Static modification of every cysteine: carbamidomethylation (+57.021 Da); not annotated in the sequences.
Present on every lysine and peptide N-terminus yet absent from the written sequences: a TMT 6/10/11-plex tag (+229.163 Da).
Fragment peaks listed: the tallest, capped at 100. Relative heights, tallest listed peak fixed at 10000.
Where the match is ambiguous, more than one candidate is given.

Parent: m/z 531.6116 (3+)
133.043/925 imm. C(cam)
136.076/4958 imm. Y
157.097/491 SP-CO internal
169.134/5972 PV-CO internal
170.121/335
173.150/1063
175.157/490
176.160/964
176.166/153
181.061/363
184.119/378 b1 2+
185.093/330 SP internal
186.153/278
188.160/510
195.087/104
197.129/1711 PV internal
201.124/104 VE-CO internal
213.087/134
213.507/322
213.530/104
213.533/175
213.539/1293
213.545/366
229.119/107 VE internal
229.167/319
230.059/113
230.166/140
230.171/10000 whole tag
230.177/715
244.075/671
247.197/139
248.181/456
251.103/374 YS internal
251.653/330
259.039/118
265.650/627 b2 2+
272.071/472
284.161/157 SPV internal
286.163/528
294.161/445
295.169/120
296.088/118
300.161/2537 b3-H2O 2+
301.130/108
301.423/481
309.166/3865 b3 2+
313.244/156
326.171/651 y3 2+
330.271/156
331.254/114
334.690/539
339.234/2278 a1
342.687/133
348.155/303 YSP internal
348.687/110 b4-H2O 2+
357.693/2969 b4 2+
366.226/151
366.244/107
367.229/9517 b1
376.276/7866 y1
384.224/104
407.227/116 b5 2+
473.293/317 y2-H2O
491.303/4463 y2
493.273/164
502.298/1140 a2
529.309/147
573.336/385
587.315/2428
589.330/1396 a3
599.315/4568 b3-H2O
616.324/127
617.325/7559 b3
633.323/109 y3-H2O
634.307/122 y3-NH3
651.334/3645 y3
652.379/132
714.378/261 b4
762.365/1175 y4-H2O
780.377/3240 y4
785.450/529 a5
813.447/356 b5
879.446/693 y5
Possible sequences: {"HYSPVECDK": "firm"}
Chemical formula: C64[13C]8H111N15[15N]2O21S; Calculated mass: 1591.8070 Da; Intensity explained: 84%; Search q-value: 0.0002; Source protein: Disks large homolog 2 (Dlg2, Q91XM9); Residues: 363-371; Protein's organism: Mus musculus; Precursor neutral mass: 1591.813 Da; Stretches of unproven order: none

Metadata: Sample organism: Mus musculus. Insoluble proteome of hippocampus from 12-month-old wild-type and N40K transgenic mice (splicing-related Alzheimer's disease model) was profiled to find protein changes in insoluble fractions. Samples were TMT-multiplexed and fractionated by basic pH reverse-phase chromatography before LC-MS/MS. Hippocampus extracted with RIPA; insoluble pellet in 8 M urea/2% SDS, in-gel digestion, TMT labeling, basic pH RP-HPLC into 80 fractions, 2.5 h C18 nanoLC gradient, Q Exactive HF data-dependent MS/MS. Sample conditions: run type: fraction series; material: hippocampus; time: 12 months of age; extract: RIPA-insoluble fraction (8 M urea, 2% SDS); tmt mix: wild type and N40K transgenic; fraction: 35. Protein digestion was performed with trypsin. Acquired on Q Exactive HF with HCD.